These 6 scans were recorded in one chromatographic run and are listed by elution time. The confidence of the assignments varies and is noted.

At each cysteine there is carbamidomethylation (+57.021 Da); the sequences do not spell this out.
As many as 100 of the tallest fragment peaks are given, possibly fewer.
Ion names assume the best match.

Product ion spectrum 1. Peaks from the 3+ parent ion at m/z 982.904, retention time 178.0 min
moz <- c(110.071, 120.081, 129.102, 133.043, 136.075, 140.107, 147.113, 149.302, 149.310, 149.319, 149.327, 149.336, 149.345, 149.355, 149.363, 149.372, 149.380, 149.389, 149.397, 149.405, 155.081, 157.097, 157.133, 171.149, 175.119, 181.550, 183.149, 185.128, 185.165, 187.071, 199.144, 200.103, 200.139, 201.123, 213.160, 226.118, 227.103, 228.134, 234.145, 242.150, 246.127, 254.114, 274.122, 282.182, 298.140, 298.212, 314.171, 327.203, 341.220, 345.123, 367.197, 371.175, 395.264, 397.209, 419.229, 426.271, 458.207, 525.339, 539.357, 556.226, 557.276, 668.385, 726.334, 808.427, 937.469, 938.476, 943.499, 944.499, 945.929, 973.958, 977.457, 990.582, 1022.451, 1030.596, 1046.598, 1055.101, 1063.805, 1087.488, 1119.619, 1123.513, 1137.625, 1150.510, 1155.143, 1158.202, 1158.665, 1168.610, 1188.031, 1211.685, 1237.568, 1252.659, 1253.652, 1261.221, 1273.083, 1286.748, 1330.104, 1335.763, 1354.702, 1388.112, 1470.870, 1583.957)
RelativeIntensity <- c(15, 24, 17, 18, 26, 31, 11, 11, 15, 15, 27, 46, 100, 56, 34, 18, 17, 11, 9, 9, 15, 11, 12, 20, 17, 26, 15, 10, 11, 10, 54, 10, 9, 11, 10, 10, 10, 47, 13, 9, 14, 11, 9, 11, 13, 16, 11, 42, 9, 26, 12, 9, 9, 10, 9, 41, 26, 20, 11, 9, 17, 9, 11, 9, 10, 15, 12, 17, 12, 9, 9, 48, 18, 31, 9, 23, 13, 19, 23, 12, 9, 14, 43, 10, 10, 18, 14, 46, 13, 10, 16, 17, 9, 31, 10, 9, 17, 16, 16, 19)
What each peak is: 147.113 [y1], 234.145 [y2], 1030.596 [y9], 1286.748 [y12], 1470.870 [y13], 1583.957 [y14], 990.582 [y18²⁺], 1055.101 [y19²⁺], 1119.619 [y20²⁺], 1155.143 [y21²⁺], 1211.685 [y22²⁺], 1261.221 [y23²⁺], 199.144 [b2], 298.212 [b3], 426.271 [b4], 525.339 [b5], 129.102 [y1-H2O], 201.123 [y4-NH3²⁺], 1046.598 [b10-H2O], 171.149 [a2], 298.140 [int(PEA)], 314.171 [int(LAE)], 327.203 [int(VVQ)], 341.220 [int(QVL)], 395.264 [int(PK(+56.03)L)], 397.209 [int(PEAV)]
Likeliest peptide: VVVQVLAEEPEAVLK(+56.03)GAKPK(+56.03)LMSAISK
P(correct): 0.85
Matched intensity: 33%

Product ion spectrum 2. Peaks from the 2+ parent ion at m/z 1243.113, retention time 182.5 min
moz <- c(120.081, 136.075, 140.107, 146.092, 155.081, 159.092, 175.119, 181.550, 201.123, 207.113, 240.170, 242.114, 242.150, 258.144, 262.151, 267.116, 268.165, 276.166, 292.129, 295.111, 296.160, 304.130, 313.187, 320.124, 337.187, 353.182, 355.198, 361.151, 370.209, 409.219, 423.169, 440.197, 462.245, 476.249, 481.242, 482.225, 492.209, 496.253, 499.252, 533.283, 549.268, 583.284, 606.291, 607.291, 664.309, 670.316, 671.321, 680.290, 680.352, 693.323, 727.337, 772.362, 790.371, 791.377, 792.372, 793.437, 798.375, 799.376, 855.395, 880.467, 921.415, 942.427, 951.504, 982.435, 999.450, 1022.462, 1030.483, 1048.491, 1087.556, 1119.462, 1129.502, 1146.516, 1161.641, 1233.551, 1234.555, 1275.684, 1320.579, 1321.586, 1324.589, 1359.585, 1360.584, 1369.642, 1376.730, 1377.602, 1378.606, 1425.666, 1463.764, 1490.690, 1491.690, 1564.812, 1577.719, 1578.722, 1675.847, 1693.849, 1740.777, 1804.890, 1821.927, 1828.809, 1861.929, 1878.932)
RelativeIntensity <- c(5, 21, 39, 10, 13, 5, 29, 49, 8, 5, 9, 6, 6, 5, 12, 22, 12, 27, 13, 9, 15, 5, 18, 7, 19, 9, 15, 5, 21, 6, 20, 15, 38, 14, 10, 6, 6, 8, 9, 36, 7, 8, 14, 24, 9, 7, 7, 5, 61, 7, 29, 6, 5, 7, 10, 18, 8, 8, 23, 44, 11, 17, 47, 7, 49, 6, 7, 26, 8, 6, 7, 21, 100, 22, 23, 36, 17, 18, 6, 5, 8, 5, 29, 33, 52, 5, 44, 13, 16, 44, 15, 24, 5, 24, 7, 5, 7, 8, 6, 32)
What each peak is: 175.119 [y1], 276.166 [y2], 462.245 [y3], 533.283 [y4], 680.352 [y5], 793.437 [y6], 880.467 [y7], 951.504 [y8], 1161.641 [y10], 1275.684 [y11], 1376.730 [y12], 1463.764 [y13], 1564.812 [y14], 1693.849 [y15], 1821.927 [y16], 1878.932 [y17], 295.111 [b2], 423.169 [b3], 607.291 [b4], 664.309 [b5], 792.372 [b6], 921.415 [b7], 1022.462 [b8], 1324.589 [b11], 1675.847 [y15-H2O], 1804.890 [y16-NH3], 1087.556 [y19-NH3²⁺], 267.116 [a2], 201.123 [int(SI)], 242.150 [int(K(+56.03)G)], 292.129 [int(YQ)], 313.187 [int(QK(+56.03))], 370.209 [int(QK(+56.03)G)], 476.249 [int(YQK(+56.03))], 499.252 [int(K(+56.03)GQE)], 120.081 [immonium F], 136.075 [immonium Y], 159.092 [immonium W]
Likeliest peptide: MYQK(+56.03)GQETSTNPIASIFAWTR
P(correct): 0.90
Matched intensity: 51%

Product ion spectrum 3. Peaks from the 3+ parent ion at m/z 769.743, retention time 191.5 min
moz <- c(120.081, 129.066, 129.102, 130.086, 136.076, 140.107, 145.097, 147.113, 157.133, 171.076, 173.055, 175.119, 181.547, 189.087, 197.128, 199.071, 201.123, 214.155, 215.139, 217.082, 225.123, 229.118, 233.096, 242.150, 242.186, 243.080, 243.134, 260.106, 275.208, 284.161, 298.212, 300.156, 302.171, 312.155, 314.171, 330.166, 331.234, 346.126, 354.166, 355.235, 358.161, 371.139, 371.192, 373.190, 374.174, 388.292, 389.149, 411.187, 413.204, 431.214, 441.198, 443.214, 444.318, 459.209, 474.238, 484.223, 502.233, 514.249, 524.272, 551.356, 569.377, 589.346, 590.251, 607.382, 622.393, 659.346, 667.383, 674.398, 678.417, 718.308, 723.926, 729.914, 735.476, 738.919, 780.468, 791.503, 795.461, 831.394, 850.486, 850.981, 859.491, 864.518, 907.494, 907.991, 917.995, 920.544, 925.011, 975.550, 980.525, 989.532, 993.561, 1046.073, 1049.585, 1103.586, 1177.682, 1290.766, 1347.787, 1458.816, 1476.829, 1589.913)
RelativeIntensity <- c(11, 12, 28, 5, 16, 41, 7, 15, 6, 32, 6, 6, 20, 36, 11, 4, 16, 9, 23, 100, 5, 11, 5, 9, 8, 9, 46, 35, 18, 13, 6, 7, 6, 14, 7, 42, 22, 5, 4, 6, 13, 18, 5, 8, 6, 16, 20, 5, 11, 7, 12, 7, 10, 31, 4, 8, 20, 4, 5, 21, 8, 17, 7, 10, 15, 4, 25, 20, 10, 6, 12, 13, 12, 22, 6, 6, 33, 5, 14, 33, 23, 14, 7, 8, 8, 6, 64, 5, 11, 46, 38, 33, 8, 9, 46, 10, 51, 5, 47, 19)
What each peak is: 147.113 [y1], 275.208 [y2], 388.292 [y3], 551.356 [y4], 622.393 [y5], 735.476 [y6], 864.518 [y7], 993.561 [y8], 1177.682 [y9], 589.346 [y9²⁺], 1290.766 [y10], 1347.787 [y11], 674.398 [y11²⁺], 1476.829 [y12], 738.919 [y12²⁺], 1589.913 [y13], 795.461 [y13²⁺], 859.491 [y14²⁺], 925.011 [y15²⁺], 989.532 [y16²⁺], 1046.073 [y17²⁺], 1103.586 [y18²⁺], 217.082 [b2], 330.166 [b3], 459.209 [b4], 590.251 [b5], 718.308 [b6], 831.394 [b7], 129.102 [y1-H2O], 130.086 [y1-NH3], 975.550 [y8-H2O], 1458.816 [y12-H2O], 729.914 [y12-H2O²⁺], 850.486 [y14-H2O²⁺], 850.981 [y14-NH3²⁺], 980.525 [y16-H2O²⁺], 199.071 [b2-H2O], 312.155 [b3-H2O], 441.198 [b4-H2O], 189.087 [a2], 302.171 [a3], 431.214 [a4], 201.123 [int(DL-CO)], 214.155 [int(QI-CO)], 215.139 [int(LE-CO)], 225.123 [int(LE-H2O)], 229.118 [int(DL)], 242.150 [int(QI)], 242.186 [int(LK)], 243.134 [int(LE)], 260.106 [int(MQ)], 298.212 [int(LK(+56.03))], 300.156 [int(IEG)], 314.171 [int(K(+56.03)E)], 355.235 [int(GLK(+56.03))], 358.161 [int(DLE)], 371.139 [int(EMQ-H2O)], 371.192 [int(QIE)], 373.190 [int(MQI)], 374.174 [int(LEM)], 389.149 [int(EMQ)], 443.214 [int(K(+56.03)EE)], 502.233 [int(LEMQ)], 136.076 [immonium Y]
Likeliest peptide: TDLEMQIEGLK(+56.03)EELAYLKK
P(correct): 0.90
Matched intensity: 77%

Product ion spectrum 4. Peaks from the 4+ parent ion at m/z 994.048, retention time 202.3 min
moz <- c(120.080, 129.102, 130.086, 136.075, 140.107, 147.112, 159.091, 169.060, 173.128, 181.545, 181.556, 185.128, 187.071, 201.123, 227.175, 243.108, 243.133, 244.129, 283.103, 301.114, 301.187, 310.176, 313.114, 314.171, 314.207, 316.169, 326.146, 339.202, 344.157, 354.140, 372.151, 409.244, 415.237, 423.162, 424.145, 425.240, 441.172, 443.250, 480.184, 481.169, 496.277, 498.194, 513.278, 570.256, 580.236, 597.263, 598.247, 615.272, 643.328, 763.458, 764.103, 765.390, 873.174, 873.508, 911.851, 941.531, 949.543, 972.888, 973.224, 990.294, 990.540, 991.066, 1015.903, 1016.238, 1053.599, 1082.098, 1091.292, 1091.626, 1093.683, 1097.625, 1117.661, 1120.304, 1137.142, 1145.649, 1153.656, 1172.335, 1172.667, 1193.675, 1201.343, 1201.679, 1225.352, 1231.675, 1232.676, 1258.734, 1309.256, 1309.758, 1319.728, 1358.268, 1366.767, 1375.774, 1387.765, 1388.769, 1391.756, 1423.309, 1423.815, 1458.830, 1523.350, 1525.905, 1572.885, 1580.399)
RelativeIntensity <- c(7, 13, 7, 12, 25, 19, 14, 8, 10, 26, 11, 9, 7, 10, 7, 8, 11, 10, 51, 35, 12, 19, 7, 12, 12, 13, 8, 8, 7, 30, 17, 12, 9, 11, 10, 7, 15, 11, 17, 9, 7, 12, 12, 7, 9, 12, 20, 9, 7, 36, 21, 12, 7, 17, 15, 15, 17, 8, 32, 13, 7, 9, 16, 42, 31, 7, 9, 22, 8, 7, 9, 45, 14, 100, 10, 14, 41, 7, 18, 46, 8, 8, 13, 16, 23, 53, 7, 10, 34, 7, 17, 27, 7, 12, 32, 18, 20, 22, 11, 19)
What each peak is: 147.112 [y1], 310.176 [y2], 409.244 [y3], 1525.905 [y12], 763.458 [y12²⁺], 1145.649 [y19²⁺], 764.103 [y19³⁺], 1258.734 [y21²⁺], 1309.256 [y22²⁺], 873.174 [y22³⁺], 1366.767 [y23²⁺], 1423.309 [y24²⁺], 1458.830 [y25²⁺], 972.888 [y25³⁺], 1523.350 [y26²⁺], 1015.903 [y26³⁺], 1053.599 [y27³⁺], 1091.292 [y28³⁺], 1120.304 [y29³⁺], 1172.335 [y31³⁺], 1201.343 [y32³⁺], 187.071 [b2], 301.114 [b3], 372.151 [b4], 615.272 [b7], 129.102 [y1-H2O], 130.086 [y1-NH3], 1137.142 [y19-NH3²⁺], 1193.675 [y20-NH3²⁺], 1358.268 [y23-NH3²⁺], 169.060 [b2-H2O], 283.103 [b3-H2O], 354.140 [b4-H2O], 441.172 [b5-H2O], 498.194 [b6-H2O], 597.263 [b7-H2O], 598.247 [b7-NH3], 344.157 [a4], 173.128 [int(SL-CO)], 185.128 [int(AL)], 201.123 [int(SL)], 227.175 [int(LL)], 243.108 [int(GNA)], 243.133 [int(LE)], 244.129 [int(SGV)], 314.171 [int(LEA)], 314.207 [int(SLL)], 339.202 [int(PLQ)], 443.250 [int(SLLE)], 136.075 [immonium Y], 873.508 [y22³⁺ 13C], 1016.238 [y26³⁺ 13C], 1091.626 [y28³⁺ 13C], 1172.667 [y31³⁺ 13C], 1201.679 [y32³⁺ 13C], 1309.758 [y22²⁺ 13C], 1423.815 [y24²⁺ 13C]
Likeliest peptide: EGNASGVSLLEALDTILPPTRPTDK(+56.03)PLRLPLQDVYK
P(correct): 0.85
Matched intensity: 69%

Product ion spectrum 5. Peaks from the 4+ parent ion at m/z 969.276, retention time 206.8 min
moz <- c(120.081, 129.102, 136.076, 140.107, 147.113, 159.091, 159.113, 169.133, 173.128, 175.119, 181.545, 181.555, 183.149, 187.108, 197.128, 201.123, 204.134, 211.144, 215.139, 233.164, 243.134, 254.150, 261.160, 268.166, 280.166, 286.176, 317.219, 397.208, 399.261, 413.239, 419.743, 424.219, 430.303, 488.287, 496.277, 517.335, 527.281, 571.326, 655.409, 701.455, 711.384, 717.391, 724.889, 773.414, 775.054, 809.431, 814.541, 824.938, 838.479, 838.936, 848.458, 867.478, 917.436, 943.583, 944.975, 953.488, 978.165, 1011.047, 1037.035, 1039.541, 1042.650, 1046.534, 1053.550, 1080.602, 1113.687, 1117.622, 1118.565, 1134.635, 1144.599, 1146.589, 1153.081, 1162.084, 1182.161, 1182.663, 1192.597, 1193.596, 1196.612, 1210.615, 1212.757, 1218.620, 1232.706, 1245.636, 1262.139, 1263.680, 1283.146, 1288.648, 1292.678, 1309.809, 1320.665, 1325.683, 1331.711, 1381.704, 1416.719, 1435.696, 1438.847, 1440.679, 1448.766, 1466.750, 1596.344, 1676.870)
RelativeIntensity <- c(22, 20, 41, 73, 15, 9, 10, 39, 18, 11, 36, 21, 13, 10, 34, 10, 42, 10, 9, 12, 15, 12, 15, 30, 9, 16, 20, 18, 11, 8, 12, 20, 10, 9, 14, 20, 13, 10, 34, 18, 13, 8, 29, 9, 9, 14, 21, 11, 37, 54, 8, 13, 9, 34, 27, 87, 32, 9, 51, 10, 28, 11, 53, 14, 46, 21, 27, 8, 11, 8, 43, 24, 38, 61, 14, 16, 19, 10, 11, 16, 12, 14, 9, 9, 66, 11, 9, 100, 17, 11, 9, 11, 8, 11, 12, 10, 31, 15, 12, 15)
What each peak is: 147.113 [y1], 204.134 [y2], 317.219 [y3], 159.113 [y3²⁺], 430.303 [y4], 517.335 [y5], 701.455 [y6], 814.541 [y7], 943.583 [y8], 1042.650 [y9], 1113.687 [y10], 1212.757 [y11], 1309.809 [y12], 655.409 [y12²⁺], 1438.847 [y13], 187.108 [b2], 286.176 [b3], 399.261 [b4], 867.478 [b8], 1080.602 [b10], 1292.678 [b12], 1448.766 [b14], 724.889 [b14²⁺], 773.414 [b15²⁺], 1676.870 [b16], 838.936 [b16²⁺], 944.975 [b18²⁺], 1037.035 [b19²⁺], 1118.565 [b20²⁺], 1162.084 [b21²⁺], 775.054 [b21³⁺], 1218.620 [b22²⁺], 1283.146 [b23²⁺], 1416.719 [b26²⁺], 129.102 [y1-H2O], 268.166 [b3-H2O], 1153.081 [b21-H2O²⁺], 169.133 [int(VP-CO)], 173.128 [int(SL-CO)], 197.128 [int(VP)], 201.123 [int(SL)], 215.139 [int(LE-CO)], 243.134 [int(LE)], 254.150 [int(GVP)], 397.208 [int(PDK(+56.03))], 413.239 [int(AVEL)], 496.277 [int(PVAVE)], 136.076 [immonium Y]
Likeliest peptide: SVVLMSHLGRPDGVPMPDK(+56.03)YSLEPVAVELK(+56.03)SLLGK
P(correct): 0.90
Matched intensity: 55%

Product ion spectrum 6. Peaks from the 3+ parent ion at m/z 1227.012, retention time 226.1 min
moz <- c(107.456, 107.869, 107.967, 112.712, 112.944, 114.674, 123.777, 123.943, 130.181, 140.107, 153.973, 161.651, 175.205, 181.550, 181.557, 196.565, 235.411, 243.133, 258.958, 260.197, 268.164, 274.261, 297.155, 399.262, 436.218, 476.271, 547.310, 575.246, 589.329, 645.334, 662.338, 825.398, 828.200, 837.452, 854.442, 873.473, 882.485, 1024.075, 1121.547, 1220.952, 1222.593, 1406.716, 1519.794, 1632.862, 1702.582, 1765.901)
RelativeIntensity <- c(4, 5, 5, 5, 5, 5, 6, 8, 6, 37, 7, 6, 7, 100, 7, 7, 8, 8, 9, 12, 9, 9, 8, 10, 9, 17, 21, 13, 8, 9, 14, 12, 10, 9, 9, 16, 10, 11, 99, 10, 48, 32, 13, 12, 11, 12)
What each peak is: 260.197 [y2], 476.271 [y4], 547.310 [y5], 662.338 [y6], 825.398 [y7], 1121.547 [y10], 1222.593 [y11], 1406.716 [y12], 1519.794 [y13], 243.133 [b2], 882.485 [b17²⁺], 1024.075 [b20²⁺], 873.473 [b17-H2O²⁺], 297.155 [int(PAQ)], 399.262 [int(LK(+56.03)T)], 575.246 [int(PAQYD)]
Likeliest peptide: ELASALK(+56.03)SALSGHLETVILGLLK(+56.03)TPAQYDASELK
P(correct): 0.35

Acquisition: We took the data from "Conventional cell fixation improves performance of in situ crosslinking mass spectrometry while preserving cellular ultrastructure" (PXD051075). The study covers Escherichia coli and Homo sapiens. Live, formaldehyde-fixed or fixed+permeabilized A549 cells labeled with 1 mM NHS ester for 30 min, Tris-quenched, formaldehyde reversed by boiling, SP3 cleanup, trypsin digest, C18 ZipTip; nanoLC C18 50 cm, Orbitrap Eclipse DDA stepped HCD. Experimental condition: strain: A549; material: cells; treatment: no fixation; dose: 1 mM labeling reagent; time: 30 min labeling; medium: Ham's F-12K with 10% FBS. Protease used: trypsin. Acquisition details: instrument Orbitrap Eclipse, fragmentation HCD.